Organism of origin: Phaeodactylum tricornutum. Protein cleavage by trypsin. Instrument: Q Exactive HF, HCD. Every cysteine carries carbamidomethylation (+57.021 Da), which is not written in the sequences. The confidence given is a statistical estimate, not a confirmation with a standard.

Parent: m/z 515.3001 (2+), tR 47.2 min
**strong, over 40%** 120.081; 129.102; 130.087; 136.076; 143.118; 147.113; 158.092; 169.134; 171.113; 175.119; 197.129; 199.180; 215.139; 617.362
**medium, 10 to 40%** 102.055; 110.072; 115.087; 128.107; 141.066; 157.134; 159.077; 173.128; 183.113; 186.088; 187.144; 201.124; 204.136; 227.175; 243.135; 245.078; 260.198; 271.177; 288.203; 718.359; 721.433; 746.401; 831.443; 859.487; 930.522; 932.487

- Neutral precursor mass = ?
  1028.586 Da, where the mass equals 2 times (m/z − 1.00728).

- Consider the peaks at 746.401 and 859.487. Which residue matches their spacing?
  The gap amounts to 113.086; the matching residue is leucine or isoleucine (L/I) at residue mass 113.084.

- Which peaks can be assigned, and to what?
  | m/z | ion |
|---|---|
| 102.055 | immonium E |
| 143.118 | a2 |
| 158.092 | y1-NH3 |
| 171.113 | b2 |
| 175.119 | y1 |
| 271.177 | y2-NH3 |
| 288.203 | y2 |
| 617.362 | y5 |
| 746.401 | y6 |
| 859.487 | y7 |
| 930.522 | y8 |

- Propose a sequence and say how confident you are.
  - VALESEIIR	99%

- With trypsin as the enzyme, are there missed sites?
  No missed sites.

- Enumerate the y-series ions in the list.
  y1, y2, y5, y6, y7 and y8.